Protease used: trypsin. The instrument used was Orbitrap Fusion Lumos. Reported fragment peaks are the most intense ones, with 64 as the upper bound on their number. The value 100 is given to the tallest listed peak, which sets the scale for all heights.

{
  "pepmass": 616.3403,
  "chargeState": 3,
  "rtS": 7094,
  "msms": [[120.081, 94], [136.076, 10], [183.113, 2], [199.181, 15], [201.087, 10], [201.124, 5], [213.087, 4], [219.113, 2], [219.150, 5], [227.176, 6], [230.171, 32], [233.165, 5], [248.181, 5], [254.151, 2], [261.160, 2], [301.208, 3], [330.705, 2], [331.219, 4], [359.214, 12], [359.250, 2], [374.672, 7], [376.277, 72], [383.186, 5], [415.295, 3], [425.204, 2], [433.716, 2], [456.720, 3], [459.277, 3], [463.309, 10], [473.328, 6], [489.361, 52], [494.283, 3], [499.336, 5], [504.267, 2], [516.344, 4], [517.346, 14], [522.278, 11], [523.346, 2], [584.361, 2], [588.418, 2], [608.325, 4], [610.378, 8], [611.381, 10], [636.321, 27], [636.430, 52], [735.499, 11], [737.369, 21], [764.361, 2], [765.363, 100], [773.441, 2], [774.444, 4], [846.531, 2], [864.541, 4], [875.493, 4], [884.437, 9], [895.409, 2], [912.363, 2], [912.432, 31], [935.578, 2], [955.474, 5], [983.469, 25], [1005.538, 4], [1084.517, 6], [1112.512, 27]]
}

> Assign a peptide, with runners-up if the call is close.
(+229.16)-EYNEFAEVFLK(+229.16) (near certain, 99%)

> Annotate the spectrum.
376.277 y1, 489.361 y2, 636.430 y3, 735.499 y4, 864.541 y5, 935.578 y6, 359.214 b1, 522.278 b2, 636.321 b3, 765.363 b4, 912.432 b5, 983.469 b6, 1112.512 b7, 359.250 y1-NH3, 846.531 y5-H2O, 504.267 b2-H2O, 895.409 b5-NH3, 331.219 a1, 494.283 a2, 608.325 a3, 737.369 a4, 884.437 a5, 955.474 a6, 1084.517 a7, 201.087 internal-AE, 219.113 internal-FA, 233.165 internal-FL-CO, 261.160 internal-FL, 120.081 imm F, 136.076 imm Y, 230.171 cleaved tag

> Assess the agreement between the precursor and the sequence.
A theoretical m/z of 616.3379 puts the error at +3.9 ppm.

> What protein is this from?
Importin-7 (Ipo7, Q9EPL8), residues 284 to 294.

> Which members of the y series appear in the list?
y1, y2, y3, y4, y5 and y6.